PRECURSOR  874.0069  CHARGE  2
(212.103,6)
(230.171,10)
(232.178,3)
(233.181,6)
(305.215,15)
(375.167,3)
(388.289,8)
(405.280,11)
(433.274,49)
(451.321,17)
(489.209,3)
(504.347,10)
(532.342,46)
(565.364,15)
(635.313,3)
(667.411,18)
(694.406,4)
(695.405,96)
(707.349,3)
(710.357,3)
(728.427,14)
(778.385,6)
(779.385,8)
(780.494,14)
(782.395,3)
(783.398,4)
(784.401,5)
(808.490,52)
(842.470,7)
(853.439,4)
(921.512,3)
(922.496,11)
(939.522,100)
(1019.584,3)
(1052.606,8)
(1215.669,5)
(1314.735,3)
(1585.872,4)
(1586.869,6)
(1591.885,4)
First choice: (tmtpro)-QVYIPNYNK(tmtpro) (confidence 0.99)
Mods: a TMTpro tag on the N-terminus and a TMTpro tag on K9; Molecular formula: C69[13C]14H129N15[15N]4O21; Calculated monoisotopic mass: 1745.9962 Da; Precursor mass error: +1.8 ppm; Bonds covered: 8 of 8; Organism: Homo sapiens; Observed mass: 1745.999 Da; Order not fixed by the main ion series: none
Peaks accounted for: 939.522 [y5]; 695.405 [b3]; 808.490 [b4]; 433.274 [b1]; 532.342 [b2]; 667.411 [a3]; 451.321 [y1]; 565.364 [y2]; 305.215 [whole tag]; 780.494 [a4]; 728.427 [y3]; 922.496 [y5-NH3]; 405.280 [a1]; 504.347 [a2]; 1052.606 [y6]; 842.470 [y4]; 212.103 [internal PN]; 1215.669 [y7]; 1314.735 [y8]; 489.209 [internal PNYN]; 1019.584 [b6]; 375.167 [internal PNY]

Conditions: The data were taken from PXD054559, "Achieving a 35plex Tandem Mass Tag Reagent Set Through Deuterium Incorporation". This one is from Homo sapiens. Experimental condition: material: cells. The proteins had been digested by trypsin. Precursors were fragmented using HCD.